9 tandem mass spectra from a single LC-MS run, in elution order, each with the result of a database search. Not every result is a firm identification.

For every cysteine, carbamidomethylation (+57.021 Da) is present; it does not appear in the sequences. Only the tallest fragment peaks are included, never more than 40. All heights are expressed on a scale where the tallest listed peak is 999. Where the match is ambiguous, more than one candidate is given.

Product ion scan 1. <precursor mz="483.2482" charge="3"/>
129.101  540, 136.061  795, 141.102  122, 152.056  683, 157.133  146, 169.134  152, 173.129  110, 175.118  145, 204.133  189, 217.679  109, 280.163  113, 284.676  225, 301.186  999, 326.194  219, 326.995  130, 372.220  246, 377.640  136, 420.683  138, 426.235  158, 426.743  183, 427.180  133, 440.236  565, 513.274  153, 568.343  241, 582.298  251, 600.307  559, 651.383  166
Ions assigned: {"204.133": "y2 +GK", "301.186": "y3 +P", "372.220": "y4 +A", "568.343": "y6 +PV", "284.676": "y6^2", "513.274": "b5", "600.307": "b6 +S", "129.101": "y1-18", "651.383": "y7-98", "326.194": "y7-98^2", "582.298": "b6-18", "440.236": "b9-98^2"}
Matches:
- SRAPTSVT[+79.9663]PVAPGK - 0.99
Bond coverage: 6 of 13
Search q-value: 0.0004
Residues the ladder does not order: S1-T5, V7-T8, P9-V10, G13-K14

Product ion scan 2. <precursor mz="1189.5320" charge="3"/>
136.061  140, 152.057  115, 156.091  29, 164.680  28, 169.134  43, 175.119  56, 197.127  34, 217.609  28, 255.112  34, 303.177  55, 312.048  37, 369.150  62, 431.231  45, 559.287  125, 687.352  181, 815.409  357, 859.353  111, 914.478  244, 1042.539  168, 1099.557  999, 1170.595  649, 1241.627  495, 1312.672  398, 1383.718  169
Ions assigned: {"175.119": "y1 +R", "303.177": "y2 +Q", "431.231": "y3 +Q", "559.287": "y4 +Q", "687.352": "y5 +Q", "815.409": "y6 +Q", "914.478": "y7 +V", "1042.539": "y8 +Q", "1099.557": "y9 +G", "1170.595": "y10 +A", "1241.627": "y11 +A", "1312.672": "y12 +A", "369.150": "b6-98", "859.353": "b21-98^2", "169.134": "internal PV-28", "197.127": "internal PV"}
Matches:
- GGAGGS[+79.9663]PGSSSGSGSSREDSAPVATAAAAGQVQQQQQR - 0.55
- GGAGGSPGSS[+79.9663]SGSGSSREDSAPVATAAAAGQVQQQQQR - 0.10
- GGAGGSPGS[+79.9663]SSGSGSSREDSAPVATAAAAGQVQQQQQR - 0.10
- GGAGGSPGSSS[+79.9663]GSGSSREDSAPVATAAAAGQVQQQQQR - 0.10
- anything else - 0.15

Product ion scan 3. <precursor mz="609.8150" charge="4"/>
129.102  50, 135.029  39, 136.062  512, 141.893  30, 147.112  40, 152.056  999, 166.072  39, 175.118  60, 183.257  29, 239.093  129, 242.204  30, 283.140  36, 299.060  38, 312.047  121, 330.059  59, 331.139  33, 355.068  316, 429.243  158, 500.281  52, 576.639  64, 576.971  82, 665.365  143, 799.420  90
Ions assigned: {"147.112": "y1 +K", "429.243": "y4 +PGQ", "500.281": "y5 +A", "129.102": "y1-18", "665.365": "b13-98^2", "799.420": "b17-98^2"}
Matches:
- KSLPAPVAQRPDS[+79.9663]PGGGLQAPGQK - 0.45
- KS[+79.9663]LPAPVAQRPDSPGGGLQAPGQK - 0.15
- anything else - 0.40

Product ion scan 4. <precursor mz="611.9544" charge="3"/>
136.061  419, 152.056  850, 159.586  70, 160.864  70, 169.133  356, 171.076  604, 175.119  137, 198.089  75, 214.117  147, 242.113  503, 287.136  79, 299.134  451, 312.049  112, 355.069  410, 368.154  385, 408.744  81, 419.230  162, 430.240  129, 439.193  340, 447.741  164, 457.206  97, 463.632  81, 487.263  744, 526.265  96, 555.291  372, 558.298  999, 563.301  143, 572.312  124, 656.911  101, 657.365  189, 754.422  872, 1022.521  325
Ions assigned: {"175.119": "y1 +R", "430.240": "y4 +PTG", "487.263": "y5 +G", "558.298": "y6 +A", "657.365": "y7 +V", "754.422": "y8 +P", "171.076": "b2 +[+42.0106]-AG", "242.113": "b3 +A", "299.134": "b4 +G", "457.206": "b6 +SA", "419.230": "y9-98^2", "447.741": "y10-98^2", "555.291": "y13-98^2", "368.154": "b5-18", "439.193": "b6-18", "214.117": "a3", "287.136": "internal AGSA"}
Matches:
- [+42.0106]-AGAGSAAVSGAGT[+79.9663]PVAGPTGR - 0.99
Bond coverage: 10 of 20
Residues the ladder does not order: A1-G2, S5-A6, A7-T13, P18-G20

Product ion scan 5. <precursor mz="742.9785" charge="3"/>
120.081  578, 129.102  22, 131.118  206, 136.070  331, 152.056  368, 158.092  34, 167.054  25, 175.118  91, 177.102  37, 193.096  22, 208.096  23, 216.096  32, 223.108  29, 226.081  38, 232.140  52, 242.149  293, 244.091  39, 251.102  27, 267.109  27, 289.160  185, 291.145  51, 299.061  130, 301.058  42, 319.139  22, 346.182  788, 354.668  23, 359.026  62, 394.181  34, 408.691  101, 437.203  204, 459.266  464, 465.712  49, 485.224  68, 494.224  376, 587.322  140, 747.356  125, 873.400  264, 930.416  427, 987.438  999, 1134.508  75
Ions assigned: {"175.118": "y1 +R", "232.140": "y2 +G", "289.160": "y3 +G", "346.182": "y4 +G", "459.266": "y5 +L", "587.322": "y6 +Q", "747.356": "y7 +C", "242.149": "b2 +LQ", "158.092": "y1-17", "408.691": "y8-98^2", "873.400": "y9-98", "437.203": "y9-98^2", "930.416": "y10-98", "465.712": "y10-98^2", "987.438": "y11-98", "494.224": "y11-98^2", "1134.508": "y12-98", "216.096": "internal QS", "223.108": "internal SY-28", "251.102": "internal SY", "319.139": "internal GGGF", "120.081": "Imm-F"}
Matches:
- LQSSSASYGGGFGGGS[+79.9663]CQLGGGR - 0.99
Bond coverage: 8 of 22
Residues the ladder does not order: L1-Q2, S3-S16

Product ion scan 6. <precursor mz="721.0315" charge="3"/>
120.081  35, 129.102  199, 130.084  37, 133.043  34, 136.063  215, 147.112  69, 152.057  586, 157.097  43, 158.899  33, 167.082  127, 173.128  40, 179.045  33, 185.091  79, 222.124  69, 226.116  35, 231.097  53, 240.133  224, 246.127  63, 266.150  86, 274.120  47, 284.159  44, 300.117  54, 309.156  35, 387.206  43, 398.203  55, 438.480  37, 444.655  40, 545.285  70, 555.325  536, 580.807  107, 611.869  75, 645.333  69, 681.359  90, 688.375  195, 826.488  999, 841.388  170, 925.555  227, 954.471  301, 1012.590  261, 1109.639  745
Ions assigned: {"147.112": "y1 +K", "826.488": "y8", "925.555": "y9 +V", "1012.590": "y10 +S", "1109.639": "y11 +P", "555.325": "y11^2", "611.869": "y12^2 +L", "240.133": "b2 +[-17.0265]-QK", "398.203": "b4 +SA", "129.102": "y1-18", "130.084": "y1-17", "222.124": "b2-18", "309.156": "b3-18", "681.359": "b7-98", "841.388": "b8-98", "954.471": "b9-98", "688.375": "p-98^3", "157.097": "internal VG", "167.082": "internal PS-18", "185.091": "internal PS", "246.127": "internal LC-28", "266.150": "internal PSV-18", "274.120": "internal LC", "284.159": "internal PSV", "387.206": "internal LCL", "133.043": "Imm-C(cam)"}
Matches:
- [-17.0265]-QKSAS[+79.9663]TLCLPSVGAARPQVK - 0.50
- [-17.0265]-QKSAST[+79.9663]LCLPSVGAARPQVK - 0.30
- [-17.0265]-QKS[+79.9663]ASTLCLPSVGAARPQVK - 0.10

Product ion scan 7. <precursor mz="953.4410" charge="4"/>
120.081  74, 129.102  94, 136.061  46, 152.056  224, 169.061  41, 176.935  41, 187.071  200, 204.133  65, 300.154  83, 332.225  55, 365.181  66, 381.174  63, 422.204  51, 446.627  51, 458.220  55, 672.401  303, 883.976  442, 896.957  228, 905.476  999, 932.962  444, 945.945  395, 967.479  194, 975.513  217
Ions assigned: {"332.225": "y3 +GKK", "672.401": "y7", "187.071": "b2 +EG", "300.154": "b3 +I", "458.220": "b5 +TG", "129.102": "y1-18", "169.061": "b2-18", "120.081": "Imm-F"}
Matches:
- EGITGPPADSSKPIGPDDAIDALSSDFTCGS[+79.9663]PTAAGKK - 0.30
- EGITGPPADSSKPIGPDDAIDALS[+79.9663]SDFTCGSPTAAGKK - 0.05
- EGITGPPADSSKPIGPDDAIDALSS[+79.9663]DFTCGSPTAAGKK - 0.05
- EGITGPPADSS[+79.9663]KPIGPDDAIDALSSDFTCGSPTAAGKK - 0.05
- anything else - 0.55

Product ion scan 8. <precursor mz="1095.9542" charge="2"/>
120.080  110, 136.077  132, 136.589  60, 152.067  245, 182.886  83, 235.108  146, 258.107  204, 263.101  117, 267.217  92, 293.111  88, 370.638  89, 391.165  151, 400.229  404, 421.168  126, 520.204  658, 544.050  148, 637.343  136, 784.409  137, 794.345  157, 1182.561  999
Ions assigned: {"400.229": "y3 +PQR", "263.101": "b2 +DF", "391.165": "b3 +Q", "520.204": "b4 +E", "637.343": "y6-98", "784.409": "y7-98", "1182.561": "y11-98", "235.108": "a2", "258.107": "internal QE", "293.111": "internal EY", "120.080": "Imm-F", "136.077": "Imm-Y"}
Matches:
- DFQEYVEPGEDFPAS[+79.9663]PQR - 0.90
Bond coverage: 4 of 17
Residues the ladder does not order: D1-F2, Y5-S15, P16-R18

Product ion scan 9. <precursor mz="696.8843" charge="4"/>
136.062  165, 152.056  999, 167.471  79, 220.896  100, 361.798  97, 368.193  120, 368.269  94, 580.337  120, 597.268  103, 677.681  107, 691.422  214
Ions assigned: {"691.422": "y6", "580.337": "y11^2", "368.193": "b4-98"}
Matches:
- NAIS[+79.9663]LPVIGGPQALTLPTAQAPPKPPR - 0.30
- NAISLPVIGGPQALT[+79.9663]LPTAQAPPKPPR - 0.25
- anything else - 0.45

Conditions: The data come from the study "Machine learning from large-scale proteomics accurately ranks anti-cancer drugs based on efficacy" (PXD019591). Sample from Homo sapiens. Sample conditions: material: cancer cell line. Proteins were subjected to digestion with trypsin. Data were collected on Q Exactive Plus.